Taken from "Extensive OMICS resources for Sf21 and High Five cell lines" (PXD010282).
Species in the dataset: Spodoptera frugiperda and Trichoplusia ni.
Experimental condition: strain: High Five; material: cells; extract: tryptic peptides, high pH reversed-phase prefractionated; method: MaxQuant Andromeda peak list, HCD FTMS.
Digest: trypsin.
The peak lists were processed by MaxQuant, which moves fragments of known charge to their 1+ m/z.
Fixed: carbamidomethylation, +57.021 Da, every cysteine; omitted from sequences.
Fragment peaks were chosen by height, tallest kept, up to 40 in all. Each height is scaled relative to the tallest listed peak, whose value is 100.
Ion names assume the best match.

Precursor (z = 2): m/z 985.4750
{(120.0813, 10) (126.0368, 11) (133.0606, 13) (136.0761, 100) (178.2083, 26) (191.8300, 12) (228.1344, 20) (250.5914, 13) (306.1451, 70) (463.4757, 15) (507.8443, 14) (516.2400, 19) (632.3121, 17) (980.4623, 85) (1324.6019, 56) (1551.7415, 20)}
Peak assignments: 133.0606 is y1 +N; 632.3121 is y6; 980.4623 is y9 +PNH; 1324.6019 is y12 +TQD; 1551.7415 is y14 +NL; 306.1451 is b3 +AAY; 228.1344 is y2-H2O; 516.2400 is b5-NH3; 136.0761 is imm(Y)
Potential peptides:
- AAYLNLTQDPNHPAMSLN (fairly confident)
Modifications: none
Mass error: -0.5 ppm
Bonds covered: 6 of 17
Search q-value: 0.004
Precursor neutral mass: 1968.935 Da
Order taken from the database: A1-Y3, N5-L6, T7-D9, P10-H12, P13-L17